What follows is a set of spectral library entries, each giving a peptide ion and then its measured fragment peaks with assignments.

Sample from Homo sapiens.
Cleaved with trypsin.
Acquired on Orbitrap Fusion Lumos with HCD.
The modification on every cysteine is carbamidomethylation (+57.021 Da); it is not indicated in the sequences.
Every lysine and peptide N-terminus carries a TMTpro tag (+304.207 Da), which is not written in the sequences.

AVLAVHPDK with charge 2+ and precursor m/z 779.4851
110.071 8 immonium H
178.404 18
178.410 21
230.169 11
232.176 3
233.179 5
305.214 12 whole tag
348.256 4 a1+
376.251 22 b1+
376.287 4
388.287 5
400.733 2 y4++
404.282 6
427.296 7
447.325 3 a2+
451.320 34 y1+
469.262 4
473.301 15
475.320 26 b2+
483.260 10
539.801 4
549.320 3 y2-NH3+
551.350 2
560.409 2 a3+
563.262 2
566.347 10 y2+
581.325 6
588.404 26 b3+
627.380 2
631.447 2 a4+
645.389 2 y3-H2O+
652.399 3
659.441 50 b4+
662.397 3
663.399 100 y3+
680.394 8
691.394 6
730.515 6 a5+
733.910 2
735.430 2
757.401 4
758.509 61 b5+
770.409 6
770.477 3 parent-H2O++
782.447 10 y4-H2O+
800.458 28 y4+
827.451 2
828.453 9
867.573 14 a6+
895.568 36 b6+
899.527 10 y5+
906.427 2
946.369 2
947.371 2
952.390 2
970.562 11 y6+
1007.475 3
1010.492 3
1035.521 3
1083.647 9 y7+
1085.524 7
1103.537 2
1107.507 31
1107.648 11 b8+
1125.518 12
1125.661 2
1154.545 11
1182.717 6 y8+
1253.614 4
1253.754 3
1325.647 4
1328.657 7
1328.796 3
1353.659 2
1358.671 2
1378.673 2
1379.663 4
1379.800 2
1382.678 3
1383.811 2
1384.682 4
1384.821 2
1385.680 4
1395.692 12
1395.832 5
1396.687 41
1396.827 19
1397.684 54
1397.825 21
1400.693 25
1400.834 12
1401.697 36
1401.838 16
1402.700 46
1402.842 22
1424.685 2
1426.681 3
1427.687 3
1429.691 4
1431.701 3
Certainty: secure